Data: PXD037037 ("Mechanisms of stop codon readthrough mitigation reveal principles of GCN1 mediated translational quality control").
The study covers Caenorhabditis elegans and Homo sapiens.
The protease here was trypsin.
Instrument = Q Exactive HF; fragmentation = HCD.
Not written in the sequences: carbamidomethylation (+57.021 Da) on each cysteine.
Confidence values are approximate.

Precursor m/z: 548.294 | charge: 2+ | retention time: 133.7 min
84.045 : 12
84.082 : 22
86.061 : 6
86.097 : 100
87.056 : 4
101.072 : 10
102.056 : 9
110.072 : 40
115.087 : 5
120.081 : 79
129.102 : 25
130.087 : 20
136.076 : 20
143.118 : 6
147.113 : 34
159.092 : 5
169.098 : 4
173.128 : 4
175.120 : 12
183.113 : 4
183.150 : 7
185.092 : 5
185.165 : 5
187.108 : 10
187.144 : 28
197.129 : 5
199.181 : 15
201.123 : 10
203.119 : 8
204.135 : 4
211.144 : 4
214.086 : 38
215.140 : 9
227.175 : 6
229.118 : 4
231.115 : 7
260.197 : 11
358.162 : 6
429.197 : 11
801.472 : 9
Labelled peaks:
y1 +K: 147.113
y2 +L: 260.197
y7: 801.472
y1-H2O: 129.102
y1-NH3: 130.087
b2-CH4SO: 231.115
internal LL-CO: 199.181
internal LL: 227.175
internal DEI: 358.162
internal DEIA: 429.197
Imm-E-H2O: 84.045
Imm-K-NH3: 84.082
Imm-L/I: 86.097
Imm-E: 102.056
Imm-F: 120.081
Possible peptides:
- FM(ox)DEIALLK: 90%
Chemical formula: C50H82N10O15S
Calculated mass: 1094.5682 Da
Share of listed intensity explained: 59%
Bonds covered: 3 of 8
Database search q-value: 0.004
Neutral mass: 1094.573 Da
Stretches of unproven order: F1-M2, D3-L7